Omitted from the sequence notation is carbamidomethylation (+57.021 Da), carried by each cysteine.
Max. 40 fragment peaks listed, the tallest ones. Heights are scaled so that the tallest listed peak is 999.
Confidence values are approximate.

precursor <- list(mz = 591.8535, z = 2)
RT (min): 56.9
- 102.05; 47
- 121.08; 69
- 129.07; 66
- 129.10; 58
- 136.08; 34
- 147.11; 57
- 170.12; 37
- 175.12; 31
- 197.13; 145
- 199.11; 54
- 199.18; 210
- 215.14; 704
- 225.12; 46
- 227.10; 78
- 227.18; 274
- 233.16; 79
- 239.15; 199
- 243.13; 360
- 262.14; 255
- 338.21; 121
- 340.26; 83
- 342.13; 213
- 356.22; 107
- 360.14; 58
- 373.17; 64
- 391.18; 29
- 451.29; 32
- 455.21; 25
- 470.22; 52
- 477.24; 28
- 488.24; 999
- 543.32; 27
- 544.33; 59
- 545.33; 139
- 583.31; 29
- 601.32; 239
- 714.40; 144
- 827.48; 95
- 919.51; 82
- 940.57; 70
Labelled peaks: 102.05: a1 | 129.10: y1-H2O | 147.11: y1 | 199.11: internal-PE-CO | 199.18: internal-II-CO | 215.14: a2 | 225.12: b2-H2O | 227.10: internal-PE | 227.18: internal-II | 243.13: b2 | 262.14: y2 | 338.21: b3-H2O | 340.26: internal-IIL | 342.13: internal-PED | 356.22: b3 | 373.17: y3-H2O | 391.18: y3 | 451.29: b4-H2O | 455.21: internal-LPED | 470.22: y4-H2O | 488.24: y4 | 583.31: y5-H2O | 601.32: y5 | 714.40: y6 | 827.48: y7 | 940.57: y8
Match: EIILLLPEDK
Confidence: very high, 99%
PTMs: none
Theoretical neutral mass: 1181.6907 Da
Mass error: +1.4 ppm
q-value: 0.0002
From protein: Zn-dependent protease (TPE_1903, S5ZP27)
Location: 93-102
Measured neutral mass: 1181.692 Da

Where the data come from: Recorded for this sample: organism: Treponema pedis; material: cell pellet. Enzyme used for proteolysis: trypsin. The spectra were recorded on Q Exactive.